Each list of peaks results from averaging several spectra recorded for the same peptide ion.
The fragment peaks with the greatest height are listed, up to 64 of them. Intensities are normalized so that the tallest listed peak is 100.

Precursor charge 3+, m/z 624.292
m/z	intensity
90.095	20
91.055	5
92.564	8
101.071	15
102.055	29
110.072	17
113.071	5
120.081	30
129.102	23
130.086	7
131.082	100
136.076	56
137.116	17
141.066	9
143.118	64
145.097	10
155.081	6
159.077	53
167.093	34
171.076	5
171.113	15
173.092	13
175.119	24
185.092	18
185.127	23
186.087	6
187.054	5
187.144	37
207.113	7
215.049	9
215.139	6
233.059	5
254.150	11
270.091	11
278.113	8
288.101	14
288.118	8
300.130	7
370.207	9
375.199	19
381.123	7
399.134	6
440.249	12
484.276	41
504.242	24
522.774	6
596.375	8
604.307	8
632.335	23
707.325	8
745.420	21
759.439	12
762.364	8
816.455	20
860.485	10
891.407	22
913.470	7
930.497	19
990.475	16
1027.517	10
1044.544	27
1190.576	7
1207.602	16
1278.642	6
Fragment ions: 102.06 is E immonium; 131.08 is a2; 136.08 is Y immonium; 141.07 is b2-H2O; 145.10 is int(TA-CO); 155.08 is int(TA-H2O); 159.08 is b2; 173.09 is int(TA); 175.12 is y1; 185.13 is int(AL); 186.09 is int(NA); 215.05 is int(EC-H2O); 233.06 is int(EC); 278.11 is int(YN); 288.12 is b3; 300.13 is int(NNA); 375.20 is y3; 504.24 is y4; 522.77 is y9^2; 604.31 is y10^2; 632.34 is y5; 745.42 is y6; 816.46 is y7; 913.47 is y8-NH3; 930.50 is y8; 1027.52 is y9-NH3; 1044.54 is y9; 1190.58 is y10-NH3; 1207.60 is y10; 1278.64 is y11
Possible identities:
* SAECTTAYNNALKEAER [near certain, 99%]
Elemental formula: C76H123N23O30S
Bonds covered: 12 of 16
Species: Escherichia coli

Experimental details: Source organism: Escherichia coli. Dissociation method: HCD.